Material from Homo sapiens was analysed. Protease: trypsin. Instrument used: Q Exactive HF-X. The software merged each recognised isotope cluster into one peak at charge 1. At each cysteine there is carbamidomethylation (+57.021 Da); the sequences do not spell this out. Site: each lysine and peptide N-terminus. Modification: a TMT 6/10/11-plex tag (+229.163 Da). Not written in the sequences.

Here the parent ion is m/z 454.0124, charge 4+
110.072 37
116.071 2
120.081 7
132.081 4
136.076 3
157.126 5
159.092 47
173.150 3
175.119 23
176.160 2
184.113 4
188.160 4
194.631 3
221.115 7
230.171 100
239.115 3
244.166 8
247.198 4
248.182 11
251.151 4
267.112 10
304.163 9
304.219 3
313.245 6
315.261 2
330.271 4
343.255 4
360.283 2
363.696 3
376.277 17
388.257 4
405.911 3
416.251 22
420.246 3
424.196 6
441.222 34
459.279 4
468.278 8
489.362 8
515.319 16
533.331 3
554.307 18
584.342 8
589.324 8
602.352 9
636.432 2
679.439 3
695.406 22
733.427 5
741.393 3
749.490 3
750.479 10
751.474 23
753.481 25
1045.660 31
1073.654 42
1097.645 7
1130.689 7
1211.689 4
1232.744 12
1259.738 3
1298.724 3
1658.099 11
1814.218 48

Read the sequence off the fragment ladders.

Taking the precursor at m/z 454.0124 with its charge of 4+, we get a neutral mass of 1812.020 Da.

We read the y series from the C-terminus, starting from water plus a proton (19.018):
y1 175.119: +156.101 = R
y2 304.163: +129.044 = E
y3 441.222: +137.059 = H
y4 554.307: +113.085 = L/I
y6 1097.645: +543.338 = a gap, perhaps K(+229.16) + W
y7 1211.689: +114.044 = N
y8 1298.724: +87.035 = S
Subtracting the last y ion from MH+: 514.30 = a gap, perhaps E + R, or V + W, after taking off the terminal +229.16

b series, reading in from the N-terminus, initial value a proton (1.007):
b1 416.251: +415.244 = W with the terminal +229.16
b2 515.319: +99.068 = V
b3 602.352: +87.033 = S
b5 1073.654: +471.302 = a gap, perhaps K(+229.16) + N
b6 1259.738: +186.084 = W

From b 1073.654, y 1097.645 and the neutral mass: 357.26 = K(+229.16)

Sequence matched: WVSNKWLHER (theoretical mass 1812.020 Da). The ladders do not distinguish L from I.

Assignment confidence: near certain, 99%
Peaks accounted for: 230.17 whole tag | 159.09 imm W | 1073.65 b5 | 110.07 imm H | 441.22 y3 | 1045.66 a5 | 175.12 y1 | 416.25 b1 | 554.31 y4 | 515.32 b2 | 304.16 y2 | 602.35 b3 | 584.34 b3-H2O | 221.12 y3++ | 1097.65 y6 | 424.20 y3-NH3 | 388.26 a1 | 1211.69 y7 | 1298.72 y8 | 1259.74 b6